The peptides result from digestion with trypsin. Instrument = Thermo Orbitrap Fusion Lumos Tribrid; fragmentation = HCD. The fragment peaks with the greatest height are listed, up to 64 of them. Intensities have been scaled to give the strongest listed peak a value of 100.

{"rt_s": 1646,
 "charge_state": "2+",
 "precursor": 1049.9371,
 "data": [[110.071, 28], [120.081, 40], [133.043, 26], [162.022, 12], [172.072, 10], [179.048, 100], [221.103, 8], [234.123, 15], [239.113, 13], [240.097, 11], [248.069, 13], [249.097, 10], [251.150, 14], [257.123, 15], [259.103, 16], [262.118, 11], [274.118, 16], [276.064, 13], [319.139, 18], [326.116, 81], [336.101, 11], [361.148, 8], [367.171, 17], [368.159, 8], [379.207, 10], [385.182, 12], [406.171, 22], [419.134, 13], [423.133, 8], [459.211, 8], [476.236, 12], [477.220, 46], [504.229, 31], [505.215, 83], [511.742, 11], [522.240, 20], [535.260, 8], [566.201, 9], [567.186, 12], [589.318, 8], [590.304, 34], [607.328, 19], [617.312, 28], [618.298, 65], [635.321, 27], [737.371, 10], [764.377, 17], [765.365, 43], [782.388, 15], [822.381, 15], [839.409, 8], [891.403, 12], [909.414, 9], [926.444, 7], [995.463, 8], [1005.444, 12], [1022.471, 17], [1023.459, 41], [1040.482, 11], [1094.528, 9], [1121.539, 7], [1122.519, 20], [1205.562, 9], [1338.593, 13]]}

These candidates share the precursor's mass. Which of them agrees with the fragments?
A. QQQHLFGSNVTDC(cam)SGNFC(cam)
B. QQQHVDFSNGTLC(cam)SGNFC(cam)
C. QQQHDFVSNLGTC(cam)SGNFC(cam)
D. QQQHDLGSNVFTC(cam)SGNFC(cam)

Select A (QQQHLFGSNVTDC(cam)SGNFC(cam)).

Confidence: 99%
Assignments: 179.048 = y1+ +C(cam); 326.116 = y2+ +F; 257.123 = b2+ +QQ; 385.182 = b3+ +Q; 522.240 = b4+ +H; 635.321 = b5+ +L; 782.388 = b6+ +F; 839.409 = b7+ +G; 926.444 = b8+ +S; 1040.482 = b9+ +N; 423.133 = y3-NH3+; 566.201 = y5-H2O+; 567.186 = y5-NH3+; 239.113 = b2-H2O+; 240.097 = b2-NH3+; 367.171 = b3-H2O+; 368.159 = b3-NH3+; 504.229 = b4-H2O+; 505.215 = b4-NH3+; 617.312 = b5-H2O+; 618.298 = b5-NH3+; 764.377 = b6-H2O+; 765.365 = b6-NH3+; 822.381 = b7-NH3+; 909.414 = b8-NH3+; 1022.471 = b9-H2O+; 1023.459 = b9-NH3+; 511.742 = b9-H2O++; 1121.539 = b10-H2O+; 1122.519 = b10-NH3+; 1338.593 = b12-NH3+; 607.328 = a5+; 172.072 = internal GN; 234.123 = internal NF-CO; 248.069 = internal C(cam)S; 251.150 = internal HL; 259.103 = internal GSN; 262.118 = internal NF; 276.064 = internal DC(cam); 319.139 = internal GNF; 379.207 = internal QHL; 406.171 = internal FGSN; 419.134 = internal C(cam)SGN; 110.071 = imm(H); 120.081 = imm(F); 133.043 = imm(C(cam))